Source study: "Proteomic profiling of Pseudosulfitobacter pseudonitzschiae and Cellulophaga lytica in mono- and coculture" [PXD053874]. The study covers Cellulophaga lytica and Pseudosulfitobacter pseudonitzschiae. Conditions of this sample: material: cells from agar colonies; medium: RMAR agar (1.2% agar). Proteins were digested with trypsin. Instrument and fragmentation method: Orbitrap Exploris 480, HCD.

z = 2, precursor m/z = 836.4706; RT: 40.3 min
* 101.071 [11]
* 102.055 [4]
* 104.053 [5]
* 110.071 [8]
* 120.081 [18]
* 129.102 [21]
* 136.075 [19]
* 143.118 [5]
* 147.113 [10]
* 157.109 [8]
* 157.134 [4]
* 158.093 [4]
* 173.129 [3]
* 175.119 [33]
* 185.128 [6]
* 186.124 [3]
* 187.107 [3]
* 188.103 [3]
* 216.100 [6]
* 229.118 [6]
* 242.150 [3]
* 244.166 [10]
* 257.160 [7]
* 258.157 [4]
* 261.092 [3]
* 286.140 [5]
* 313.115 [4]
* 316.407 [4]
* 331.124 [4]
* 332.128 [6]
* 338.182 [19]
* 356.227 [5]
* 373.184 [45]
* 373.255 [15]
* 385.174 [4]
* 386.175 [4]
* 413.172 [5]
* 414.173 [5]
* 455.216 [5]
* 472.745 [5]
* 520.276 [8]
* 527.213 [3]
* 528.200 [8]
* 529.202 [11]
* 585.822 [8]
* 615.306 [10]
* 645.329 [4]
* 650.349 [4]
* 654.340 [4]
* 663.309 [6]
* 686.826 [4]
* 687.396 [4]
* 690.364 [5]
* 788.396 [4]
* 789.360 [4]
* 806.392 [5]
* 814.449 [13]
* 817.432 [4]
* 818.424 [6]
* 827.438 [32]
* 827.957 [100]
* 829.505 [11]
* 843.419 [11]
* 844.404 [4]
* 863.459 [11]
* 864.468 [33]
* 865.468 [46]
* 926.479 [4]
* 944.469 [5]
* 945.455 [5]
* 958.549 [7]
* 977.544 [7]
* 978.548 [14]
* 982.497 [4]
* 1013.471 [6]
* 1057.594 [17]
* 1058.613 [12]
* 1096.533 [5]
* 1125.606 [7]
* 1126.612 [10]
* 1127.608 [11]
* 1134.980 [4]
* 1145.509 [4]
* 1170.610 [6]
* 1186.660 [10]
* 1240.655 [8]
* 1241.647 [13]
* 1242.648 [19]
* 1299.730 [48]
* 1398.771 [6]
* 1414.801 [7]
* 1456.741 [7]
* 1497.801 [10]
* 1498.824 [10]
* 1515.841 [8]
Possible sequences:
  RTDLEVETILEVVR | 0.99
Formula: C72H126N20O25
Mass error: +3.8 ppm
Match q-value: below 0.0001
Species: Cellulophaga lytica
Stretches of unproven order: none
Fragment annotation: [(102.06, "E immonium"), (157.11, "y(1)-H2O"), (158.09, "y(1)-NH3"), (175.12, "y(1)"), (257.16, "y(2)-NH3"), (258.16, "b(2)"), (356.23, "y(3)-NH3"), (373.18, "b(3)"), (373.26, "y(3)"), (472.75, "b(8)²⁺"), (520.28, "b(9)-H2O²⁺"), (585.82, "b(10)²⁺"), (615.31, "b(5)"), (650.35, "b(11)²⁺"), (827.96, "prec-NH3²⁺"), (829.51, "y(7)"), (843.42, "b(7)"), (944.47, "b(8)"), (958.55, "y(8)"), (1186.66, "y(10)"), (1299.73, "y(11)"), (1398.77, "b(12)"), (1414.80, "y(12)"), (1497.80, "b(13)"), (1498.82, "y(13)-NH3"), (1515.84, "y(13)")]